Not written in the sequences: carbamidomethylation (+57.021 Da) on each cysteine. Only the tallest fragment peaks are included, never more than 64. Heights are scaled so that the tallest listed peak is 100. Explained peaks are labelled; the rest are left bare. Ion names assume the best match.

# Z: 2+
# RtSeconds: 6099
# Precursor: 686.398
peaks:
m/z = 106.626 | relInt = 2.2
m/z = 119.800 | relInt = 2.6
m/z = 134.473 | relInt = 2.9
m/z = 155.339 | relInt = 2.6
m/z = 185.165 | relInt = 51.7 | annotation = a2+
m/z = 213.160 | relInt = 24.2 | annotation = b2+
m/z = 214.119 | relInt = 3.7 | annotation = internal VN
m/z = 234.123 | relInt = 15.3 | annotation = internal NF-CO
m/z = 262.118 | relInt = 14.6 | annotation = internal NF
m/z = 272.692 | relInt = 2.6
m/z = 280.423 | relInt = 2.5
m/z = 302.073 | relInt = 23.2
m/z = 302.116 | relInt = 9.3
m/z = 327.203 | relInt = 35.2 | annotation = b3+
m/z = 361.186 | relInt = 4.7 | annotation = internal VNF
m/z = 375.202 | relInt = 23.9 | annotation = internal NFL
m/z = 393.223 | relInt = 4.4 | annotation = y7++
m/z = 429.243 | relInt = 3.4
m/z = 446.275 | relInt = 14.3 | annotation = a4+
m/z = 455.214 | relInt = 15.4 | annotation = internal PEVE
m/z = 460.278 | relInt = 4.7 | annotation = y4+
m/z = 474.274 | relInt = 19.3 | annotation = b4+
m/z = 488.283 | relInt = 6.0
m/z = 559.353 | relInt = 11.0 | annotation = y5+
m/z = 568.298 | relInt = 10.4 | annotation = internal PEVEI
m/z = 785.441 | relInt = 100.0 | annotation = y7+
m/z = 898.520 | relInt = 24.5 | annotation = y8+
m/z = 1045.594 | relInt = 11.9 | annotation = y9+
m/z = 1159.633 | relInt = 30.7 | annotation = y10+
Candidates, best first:
#1 LVNFLPEVEIAK	0.99
Formula: C65H106N14O18
Calculated monoisotopic mass: 1370.7810 Da
Explained intensity: 88%
Cleavages seen: 6 of 11
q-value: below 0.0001
Organism: Liquorilactobacillus hordei
Order taken from the database: L1-V2, P6-E7, E9-K12

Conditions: Conditions of this sample: organism: Liquorilactobacillus hordei; strain: TMW 1.1822; material: whole culture cells; treatment: none (single culture); time: 10 hour; medium: water kefir medium. Protein cleavage by trypsin. Spectra from Q Exactive HF, fragmentation method HCD.